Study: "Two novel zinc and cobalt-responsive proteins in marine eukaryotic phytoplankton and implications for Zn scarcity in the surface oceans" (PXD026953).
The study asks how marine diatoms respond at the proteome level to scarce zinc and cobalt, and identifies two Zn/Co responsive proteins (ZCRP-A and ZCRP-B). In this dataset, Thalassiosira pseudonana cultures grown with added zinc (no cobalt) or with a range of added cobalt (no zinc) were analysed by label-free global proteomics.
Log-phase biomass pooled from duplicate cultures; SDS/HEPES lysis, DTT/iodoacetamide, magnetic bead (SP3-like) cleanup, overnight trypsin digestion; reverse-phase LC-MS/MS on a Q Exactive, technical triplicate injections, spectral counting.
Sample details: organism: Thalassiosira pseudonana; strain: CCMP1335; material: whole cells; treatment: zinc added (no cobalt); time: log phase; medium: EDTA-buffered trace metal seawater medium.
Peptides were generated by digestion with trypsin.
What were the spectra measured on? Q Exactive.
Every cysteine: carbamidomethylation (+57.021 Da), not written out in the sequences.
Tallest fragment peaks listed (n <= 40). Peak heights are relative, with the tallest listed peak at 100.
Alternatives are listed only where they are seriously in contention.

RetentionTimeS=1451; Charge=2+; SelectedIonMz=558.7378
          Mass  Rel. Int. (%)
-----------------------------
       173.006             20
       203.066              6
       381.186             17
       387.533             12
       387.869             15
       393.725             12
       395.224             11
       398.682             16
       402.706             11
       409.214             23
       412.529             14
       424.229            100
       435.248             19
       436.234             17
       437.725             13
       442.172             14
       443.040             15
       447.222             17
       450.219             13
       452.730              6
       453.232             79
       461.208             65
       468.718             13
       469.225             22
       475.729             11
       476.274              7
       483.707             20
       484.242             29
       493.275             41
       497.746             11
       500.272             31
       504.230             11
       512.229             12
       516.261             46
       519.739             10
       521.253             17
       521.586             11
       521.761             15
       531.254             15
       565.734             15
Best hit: DSSEYTTEGK (0.60)
Ions assigned:
203.066  b2+